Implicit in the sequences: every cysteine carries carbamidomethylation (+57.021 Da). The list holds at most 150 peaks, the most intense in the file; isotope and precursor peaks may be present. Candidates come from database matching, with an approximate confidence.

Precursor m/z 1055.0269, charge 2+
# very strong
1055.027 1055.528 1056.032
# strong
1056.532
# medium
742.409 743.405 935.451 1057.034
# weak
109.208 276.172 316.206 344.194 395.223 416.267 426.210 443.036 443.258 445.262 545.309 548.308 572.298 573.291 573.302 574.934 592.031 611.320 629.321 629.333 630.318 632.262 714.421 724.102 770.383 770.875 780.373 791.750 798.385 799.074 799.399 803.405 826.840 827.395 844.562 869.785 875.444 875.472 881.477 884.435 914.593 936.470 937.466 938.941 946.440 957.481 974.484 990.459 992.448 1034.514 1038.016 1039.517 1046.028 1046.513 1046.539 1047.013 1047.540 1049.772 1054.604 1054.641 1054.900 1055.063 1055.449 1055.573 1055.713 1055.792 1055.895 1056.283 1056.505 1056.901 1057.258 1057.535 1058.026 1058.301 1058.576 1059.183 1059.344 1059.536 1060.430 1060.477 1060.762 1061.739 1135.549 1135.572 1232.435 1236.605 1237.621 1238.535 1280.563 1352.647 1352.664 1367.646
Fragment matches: 548.308 y5 | 798.385 y7 | 935.451 y8 | 1034.514 y9 | 1135.572 y10 | 1236.605 y11 | 1367.646 y12 | 344.194 b3 | 443.258 b4 | 572.298 b5 | 629.333 b6 | 742.409 b7 | 974.484 b9 | 780.373 y7-18 | 611.320 b6-18 | 316.206 a3 | 1046.028 parent-18^2 | 1046.513 parent-17^2 | 1055.027 parent^2 | 743.405 b7 M+1 | 1046.539 parent-18^2 M+1 | 1047.013 parent-17^2 M+1 | 1055.528 parent^2 M+1
Rank 1: [Delta:H(2)C(2)]-FGIVEGLMTTVHSYTATQK
Probability correct: 0.90
Next best: none
Modifications: an acetaldehyde adduct on the N-terminus
Mass error: -10.4 ppm
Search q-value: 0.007
Order taken from the database: F1-I3, S13-Y14, T15-K19

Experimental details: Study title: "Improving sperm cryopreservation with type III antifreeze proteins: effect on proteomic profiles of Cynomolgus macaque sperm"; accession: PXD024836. The sample: organism: Macaca fascicularis; material: sperm. Protein digestion was performed with trypsin. The instrument in this experiment was timsTOF Pro.